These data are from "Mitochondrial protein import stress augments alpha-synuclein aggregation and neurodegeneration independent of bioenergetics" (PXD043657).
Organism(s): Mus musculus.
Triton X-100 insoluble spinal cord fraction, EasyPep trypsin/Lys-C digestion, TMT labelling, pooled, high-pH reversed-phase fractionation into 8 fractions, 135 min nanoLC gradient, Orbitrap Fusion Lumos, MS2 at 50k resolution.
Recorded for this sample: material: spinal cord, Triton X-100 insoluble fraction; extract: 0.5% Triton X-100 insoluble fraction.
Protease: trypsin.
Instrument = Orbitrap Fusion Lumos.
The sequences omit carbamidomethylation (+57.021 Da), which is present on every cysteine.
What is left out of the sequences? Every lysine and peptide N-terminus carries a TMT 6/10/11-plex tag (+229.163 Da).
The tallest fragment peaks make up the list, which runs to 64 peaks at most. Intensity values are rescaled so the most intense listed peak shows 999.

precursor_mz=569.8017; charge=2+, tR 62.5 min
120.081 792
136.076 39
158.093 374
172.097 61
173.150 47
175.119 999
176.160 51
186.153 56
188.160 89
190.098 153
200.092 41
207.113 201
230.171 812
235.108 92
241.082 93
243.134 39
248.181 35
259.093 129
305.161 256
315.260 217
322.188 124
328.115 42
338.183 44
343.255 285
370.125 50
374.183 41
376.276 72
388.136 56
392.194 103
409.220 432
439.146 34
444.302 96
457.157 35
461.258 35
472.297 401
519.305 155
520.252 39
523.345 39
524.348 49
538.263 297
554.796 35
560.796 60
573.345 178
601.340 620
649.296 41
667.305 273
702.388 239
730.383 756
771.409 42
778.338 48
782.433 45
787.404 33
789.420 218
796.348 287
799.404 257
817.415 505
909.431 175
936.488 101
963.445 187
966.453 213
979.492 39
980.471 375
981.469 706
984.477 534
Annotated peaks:
mz,ion
120.081,imm(F)
158.093,y1-NH3
175.119,y1
207.113,int(SF-CO)
230.171,whole tag
235.108,int(SF)
241.082,int(EE-H2O)
259.093,int(EE)
305.161,y2-NH3
315.260,a1
322.188,y2
343.255,b1
370.125,int(EEE-H2O)
388.136,int(EEE)
392.194,y3-NH3
409.220,y3
444.302,a2
472.297,b2
520.252,y4-H2O
538.263,y4
560.796,precursor-H2O++
573.345,a3
601.340,b3
649.296,y5-H2O
667.305,y5
702.388,a4
730.383,b4
778.338,y6-H2O
789.420,a5
796.348,y6
799.404,b5-H2O
817.415,b5
Potential peptides: {"LEEESFR": 0.99}
Calculated mass: 1137.5869 Da
Precursor error: +1.7 ppm
Bond coverage: 6 of 6
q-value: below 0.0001
Source protein: Ras GTPase-activating protein 3 (Rasa3, Q60790)
Protein positions: 635-641
Taxon: Mus musculus